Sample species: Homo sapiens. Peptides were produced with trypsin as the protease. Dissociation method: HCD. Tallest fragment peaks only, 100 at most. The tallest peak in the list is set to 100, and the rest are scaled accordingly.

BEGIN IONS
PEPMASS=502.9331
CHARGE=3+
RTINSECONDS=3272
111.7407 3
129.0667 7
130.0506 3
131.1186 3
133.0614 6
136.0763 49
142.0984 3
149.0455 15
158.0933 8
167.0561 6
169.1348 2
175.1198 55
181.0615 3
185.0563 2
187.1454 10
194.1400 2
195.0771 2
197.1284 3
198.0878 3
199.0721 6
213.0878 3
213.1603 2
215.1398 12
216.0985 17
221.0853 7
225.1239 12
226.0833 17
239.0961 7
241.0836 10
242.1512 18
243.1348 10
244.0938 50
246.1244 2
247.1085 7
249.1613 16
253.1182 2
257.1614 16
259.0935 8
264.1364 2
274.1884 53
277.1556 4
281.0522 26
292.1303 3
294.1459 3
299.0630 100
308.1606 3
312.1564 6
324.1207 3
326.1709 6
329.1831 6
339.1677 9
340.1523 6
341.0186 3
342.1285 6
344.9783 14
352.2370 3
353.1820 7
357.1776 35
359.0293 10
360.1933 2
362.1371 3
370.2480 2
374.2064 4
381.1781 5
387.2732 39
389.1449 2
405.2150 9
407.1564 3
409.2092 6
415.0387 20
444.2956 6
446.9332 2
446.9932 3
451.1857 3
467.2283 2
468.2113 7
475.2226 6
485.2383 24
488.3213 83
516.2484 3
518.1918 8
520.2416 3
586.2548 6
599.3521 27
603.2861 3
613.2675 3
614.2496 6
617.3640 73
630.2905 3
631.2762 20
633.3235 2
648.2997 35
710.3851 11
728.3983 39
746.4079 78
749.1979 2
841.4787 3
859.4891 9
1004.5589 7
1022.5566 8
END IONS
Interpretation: N(+0.98)QLQYLEETLVR
Probability: 65%
Lower-ranked matches: NQ(+0.98)LQYLEETLVR - 30%
From protein: Outer dynein arm-docking complex subunit 3 (ODAD3, A5D8V7)
Assigned peaks under the best match:
* 136.0763 = imm Y
* 158.0933 = y1-NH3
* 175.1198 = y1
* 187.1454 = internal TL-CO
* 194.1400 = y3²⁺
* 197.1284 = internal TL-H2O
* 213.1603 = internal LV
* 215.1398 = internal TL
* 216.0985 = a2
* 225.1239 = internal LE-H2O
* 226.0833 = b2-H2O
* 241.0836 = internal EE-H2O
* 242.1512 = internal QL
* 243.1348 = internal LE
* 244.0938 = b2
* 249.1613 = internal YL-CO
* 257.1614 = y2-NH3
* 259.0935 = internal EE
* 264.1364 = internal QY-CO
* 274.1884 = y2
* 277.1556 = internal YL
* 292.1303 = internal QY
* 329.1831 = a3
* 339.1677 = b3-H2O
* 340.1523 = b3-NH3
* 357.1776 = b3
* 370.2480 = y3-NH3
* 387.2732 = y3
* 405.2150 = internal LQY
* 467.2283 = b4-H2O
* 468.2113 = b4-NH3
* 485.2383 = b4
* 488.3213 = y4
* 599.3521 = y5-H2O
* 617.3640 = y5
* 630.2905 = b5-H2O
* 631.2762 = b5-NH3
* 648.2997 = b5
* 728.3983 = y6-H2O
* 746.4079 = y6
* 841.4787 = y7-H2O
* 859.4891 = y7
* 1022.5566 = y8